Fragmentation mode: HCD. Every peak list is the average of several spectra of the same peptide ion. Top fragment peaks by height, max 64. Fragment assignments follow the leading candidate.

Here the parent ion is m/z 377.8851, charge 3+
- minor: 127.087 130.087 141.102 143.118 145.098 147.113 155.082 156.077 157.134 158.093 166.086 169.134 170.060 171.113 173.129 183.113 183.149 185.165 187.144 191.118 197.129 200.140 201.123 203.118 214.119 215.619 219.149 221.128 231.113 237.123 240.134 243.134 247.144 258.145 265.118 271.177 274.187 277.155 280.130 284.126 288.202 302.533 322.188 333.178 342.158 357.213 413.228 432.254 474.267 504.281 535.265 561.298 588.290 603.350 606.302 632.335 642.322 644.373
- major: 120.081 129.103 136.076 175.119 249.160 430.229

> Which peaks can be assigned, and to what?
120.081 = F immonium, 430.229 = y4, 129.103 = y1-H2O, 147.113 = y1, 258.145 = b2, 130.087 = y1-NH3, 333.178 = y3, 603.350 = b5, 284.126 = int. PGE, 504.281 = b4, 215.619 = y4²⁺, 240.134 = b2-H2O

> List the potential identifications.
KEFVVVPGEK (very strong, 99%)

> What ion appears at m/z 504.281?
Assignment for m/z 504.281: b4, i.e. the first 4 residues (KEFV), charge 1+.